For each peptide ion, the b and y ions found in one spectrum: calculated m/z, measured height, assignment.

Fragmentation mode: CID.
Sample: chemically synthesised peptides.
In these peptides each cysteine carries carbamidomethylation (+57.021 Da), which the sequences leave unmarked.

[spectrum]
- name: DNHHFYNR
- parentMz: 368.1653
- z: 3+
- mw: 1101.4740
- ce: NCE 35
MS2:
175.119=23 [y(1)]
184.072=1 [b(3)++]
226.616=10 [y(3)++]
230.077=10 [b(2)]
252.601=14 [b(4)++]
289.162=18 [y(2)]
300.150=34 [y(4)++]
326.135=23 [b(5)++]
368.680=1 [y(5)++]
437.209=100 [y(6)++]
452.225=83 [y(3)]
464.688=25 [b(7)++]
494.231=54 [y(7)++]
504.195=29 [b(4)]
599.294=14 [y(4)]
651.263=2 [b(5)]
736.353=2 [y(5)]
928.370=1 [b(7)]

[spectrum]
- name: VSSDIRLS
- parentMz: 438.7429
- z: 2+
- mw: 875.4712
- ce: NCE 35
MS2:
187.108=34 [b(2)]
219.134=3 [y(2)]
244.663=1 [y(4)++]
274.140=1 [b(3)]
302.177=1 [y(5)++]
329.680=1 [b(6)++]
345.693=7 [y(6)++]
375.235=13 [y(3)]
386.222=12 [b(7)++]
389.167=12 [b(4)]
389.209=12 [y(7)++]
488.319=18 [y(4)]
502.251=4 [b(5)]
603.346=12 [y(5)]
658.352=6 [b(6)]
690.378=100 [y(6)]
771.436=4 [b(7)]
777.410=24 [y(7)]

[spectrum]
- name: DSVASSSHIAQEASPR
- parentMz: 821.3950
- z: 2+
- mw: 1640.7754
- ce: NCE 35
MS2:
272.172=8 [y(2)]
302.135=4 [b(3)]
359.204=12 [y(3)]
373.172=3 [b(4)]
386.167=1 [b(8)++]
430.241=20 [y(4)]
436.235=1 [y(8)++]
460.204=1 [b(5)]
478.228=1 [b(10)++]
504.765=6 [y(9)++]
542.257=1 [b(11)++]
547.236=1 [b(6)]
548.281=3 [y(10)++]
559.283=19 [y(5)]
591.797=5 [y(11)++]
606.778=1 [b(12)++]
634.268=2 [b(7)]
635.313=19 [y(12)++]
642.297=1 [b(13)++]
670.831=29 [y(13)++]
685.813=1 [b(14)++]
687.342=25 [y(6)]
720.365=16 [y(14)++]
734.339=1 [b(15)++]
758.379=100 [y(7)]
763.882=45 [y(15)++]
771.327=24 [b(8)]
871.463=42 [y(8)]
884.411=40 [b(9)]
955.448=17 [b(10)]
1008.522=41 [y(9)]
1083.506=13 [b(11)]
1095.554=32 [y(10)]
1182.586=26 [y(11)]
1212.549=20 [b(12)]
1269.618=26 [y(12)]
1283.586=16 [b(13)]
1340.655=12 [y(13)]
1370.618=11 [b(14)]
1439.724=1 [y(14)]
1467.671=1 [b(15)]
1526.756=1 [y(15)]

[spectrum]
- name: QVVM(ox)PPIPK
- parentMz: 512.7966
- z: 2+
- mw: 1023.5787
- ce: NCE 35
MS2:
147.113=2 [y(1)]
228.134=6 [b(2)]
244.166=25 [y(2)]
276.181=2 [y(5)++]
327.203=3 [b(3)]
349.699=10 [y(6)++]
357.250=3 [y(3)]
399.233=23 [y(7)++]
448.767=5 [y(8)++]
454.302=3 [y(4)]
474.238=5 [b(4)]
551.355=100 [y(5)]
571.291=1 [b(5)]
668.344=12 [b(6)]
698.391=15 [y(6)]
781.428=7 [b(7)]
797.459=22 [y(7)]
878.480=4 [b(8)]
896.527=6 [y(8)]

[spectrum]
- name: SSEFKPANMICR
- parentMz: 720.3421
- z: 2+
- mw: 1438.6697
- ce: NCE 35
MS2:
304.114=5 [b(3)]
335.150=1 [y(2)]
338.669=1 [b(6)++]
374.187=1 [b(7)++]
431.207=2 [y(7)++]
431.209=2 [b(8)++]
448.234=2 [y(3)]
451.182=7 [b(4)]
495.255=7 [y(8)++]
496.729=1 [b(9)++]
553.271=1 [b(10)++]
568.789=12 [y(9)++]
579.274=3 [y(4)]
579.277=3 [b(5)]
633.286=3 [b(11)++]
633.310=3 [y(10)++]
676.330=5 [b(6)]
676.826=5 [y(11)++]
693.317=7 [y(5)]
747.367=1 [b(7)]
764.354=3 [y(6)]
861.407=100 [y(7)]
861.410=100 [b(8)]
989.502=7 [y(8)]
992.451=1 [b(9)]
1105.535=1 [b(10)]
1136.570=2 [y(9)]
1265.565=1 [b(11)]
1265.613=1 [y(10)]

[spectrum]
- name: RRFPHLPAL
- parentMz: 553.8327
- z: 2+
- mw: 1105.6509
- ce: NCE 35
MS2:
203.139=3 [y(2)]
279.169=3 [b(4)++]
300.192=66 [y(3)]
313.210=12 [b(2)]
324.197=1 [y(6)++]
347.698=49 [b(5)++]
397.732=2 [y(7)++]
404.240=68 [b(6)++]
413.276=24 [y(4)]
452.767=11 [b(7)++]
460.278=48 [b(3)]
475.782=23 [y(8)++]
488.285=100 [b(8)++]
557.331=1 [b(4)]
647.388=20 [y(6)]
694.390=13 [b(5)]
794.456=9 [y(7)]
807.474=16 [b(6)]
904.526=1 [b(7)]
950.557=8 [y(8)]
975.564=1 [b(8)]

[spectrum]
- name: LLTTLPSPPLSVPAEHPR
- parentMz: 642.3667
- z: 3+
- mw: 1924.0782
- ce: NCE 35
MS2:
205.119=1 [y(3)++]
227.175=2 [b(2)]
272.172=1 [y(2)]
328.223=2 [b(3)]
353.685=4 [y(6)++]
403.219=1 [y(7)++]
409.231=1 [y(3)]
429.271=4 [b(4)]
446.735=1 [y(8)++]
503.277=1 [y(9)++]
538.273=1 [y(4)]
542.355=29 [b(5)]
551.804=1 [y(10)++]
600.330=9 [y(11)++]
609.310=1 [y(5)]
692.373=100 [y(13)++]
706.363=10 [y(6)]
726.440=1 [b(7)]
748.915=8 [y(14)++]
799.438=9 [y(15)++]
805.432=1 [y(7)]
827.464=1 [b(16)++]
849.962=34 [y(16)++]
892.464=1 [y(8)]
906.504=1 [y(17)++]
920.545=1 [b(9)]
1005.548=1 [y(9)]
1033.629=1 [b(10)]
1102.600=1 [y(10)]
1120.661=1 [b(11)]
1199.653=1 [y(11)]
1219.730=1 [b(12)]

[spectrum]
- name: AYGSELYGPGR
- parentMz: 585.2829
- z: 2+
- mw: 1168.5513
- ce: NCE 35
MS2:
175.119=1 [y(1)]
232.140=1 [y(2)]
235.108=12 [b(2)]
275.143=1 [y(5)++]
292.129=4 [b(3)]
329.193=20 [y(3)]
331.685=1 [y(6)++]
379.161=4 [b(4)]
386.215=100 [y(4)]
396.206=1 [y(7)++]
439.722=1 [y(8)++]
468.233=5 [y(9)++]
508.204=8 [b(5)]
549.278=66 [y(5)]
621.288=23 [b(6)]
662.362=30 [y(6)]
784.351=48 [b(7)]
791.405=16 [y(7)]
841.373=13 [b(8)]
878.437=10 [y(8)]
935.458=56 [y(9)]
938.425=1 [b(9)]
995.447=2 [b(10)]
1098.521=1 [y(10)]

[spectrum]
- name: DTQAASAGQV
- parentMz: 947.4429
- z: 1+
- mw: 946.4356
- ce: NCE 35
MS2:
303.166=1 [y(3)]
345.140=2 [b(3)]
374.203=1 [y(4)]
416.178=6 [b(4)]
461.235=19 [y(5)]
487.215=19 [b(5)]
532.273=10 [y(6)]
574.247=23 [b(6)]
603.310=11 [y(7)]
645.284=55 [b(7)]
702.305=33 [b(8)]
731.368=6 [y(8)]
830.364=100 [b(9)]
832.416=1 [y(9)]

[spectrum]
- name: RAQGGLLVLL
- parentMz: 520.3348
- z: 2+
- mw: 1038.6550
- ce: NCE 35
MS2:
228.146=1 [b(2)]
245.186=19 [y(2)]
292.169=1 [b(6)++]
344.254=3 [y(3)]
348.711=1 [b(7)++]
356.204=1 [b(3)]
398.245=31 [b(8)++]
413.226=1 [b(4)]
454.787=100 [b(9)++]
457.338=2 [y(4)]
470.247=1 [b(5)]
570.422=1 [y(5)]
583.331=2 [b(6)]
627.444=1 [y(6)]
684.465=1 [y(7)]
696.415=7 [b(7)]
795.484=45 [b(8)]
812.524=1 [y(8)]
883.561=1 [y(9)]
908.568=5 [b(9)]

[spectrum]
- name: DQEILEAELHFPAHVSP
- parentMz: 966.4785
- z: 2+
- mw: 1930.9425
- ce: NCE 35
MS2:
302.171=1 [y(3)]
373.135=4 [b(3)]
439.230=2 [y(4)]
446.227=1 [y(8)++]
486.219=4 [b(4)]
510.267=1 [y(5)]
567.291=1 [y(10)++]
599.304=3 [b(5)]
607.320=8 [y(6)]
663.322=1 [b(11)++]
667.330=1 [y(12)++]
723.872=1 [y(13)++]
728.346=3 [b(6)]
747.367=1 [b(13)++]
754.388=10 [y(7)]
780.414=2 [y(14)++]
799.383=4 [b(7)]
815.897=58 [b(14)++]
844.936=2 [y(15)++]
865.431=71 [b(15)++]
891.447=13 [y(8)]
908.947=100 [b(16)++]
908.965=100 [y(16)++]
928.426=6 [b(8)]
1004.531=8 [y(9)]
1041.510=5 [b(9)]
1133.574=6 [y(10)]
1178.569=17 [b(10)]
1204.611=10 [y(11)]
1325.637=27 [b(11)]
1333.654=7 [y(12)]
1422.690=1 [b(12)]
1446.738=7 [y(13)]
1493.727=9 [b(13)]
1559.822=1 [y(14)]
1630.786=2 [b(14)]
1688.864=1 [y(15)]
1729.854=1 [b(15)]
1816.886=1 [b(16)]
1816.923=1 [y(16)]